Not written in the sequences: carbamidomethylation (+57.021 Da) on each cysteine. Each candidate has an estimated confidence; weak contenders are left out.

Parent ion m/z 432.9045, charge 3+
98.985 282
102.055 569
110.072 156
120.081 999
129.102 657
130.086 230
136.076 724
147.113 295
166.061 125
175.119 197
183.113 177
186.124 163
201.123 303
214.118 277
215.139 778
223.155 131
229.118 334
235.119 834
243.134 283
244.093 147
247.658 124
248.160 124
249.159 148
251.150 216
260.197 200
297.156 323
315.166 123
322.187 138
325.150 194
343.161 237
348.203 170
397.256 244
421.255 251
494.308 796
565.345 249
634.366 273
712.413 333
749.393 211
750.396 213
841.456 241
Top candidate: LEGGVEFAPHIK
Assignment confidence: 0.99
Chemical formula: C60H93N15O17 | Mass error: +3.3 ppm | Cleavages seen: 8 of 11 | Observed mass: 1295.692 Da | Order taken from the database: L1-E2, G3-V5
Fragment matches: {"immonium E": 102.055, "immonium H": 110.072, "immonium F": 120.081, "y1-H2O": 129.102, "y1-NH3": 130.086, "y1": 147.113, "int. VE-CO": 201.123, "int. GGV": 214.118, "a2": 215.139, "int. HI-CO": 223.155, "int. VE": 229.118, "int. PH": 235.119, "b2": 243.134, "int. EGG": 244.093, "y4²⁺": 247.658, "int. HI": 251.150, "y2": 260.197, "int. EGGV": 343.161, "int. PHI": 348.203, "y3": 397.256, "y4": 494.308, "y5": 565.345, "y6": 712.413, "y7": 841.456}

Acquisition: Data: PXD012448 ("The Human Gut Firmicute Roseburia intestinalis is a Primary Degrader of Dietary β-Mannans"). Derived from Roseburia intestinalis L1-82. Sample conditions: strain: L1-82; genome: PRJNA30005; medium: YCFA with 0.5% acetylated galactoglucomannan; time: mid-exponential phase. Proteins were digested with trypsin. Instrument and fragmentation method: Q Exactive, HCD.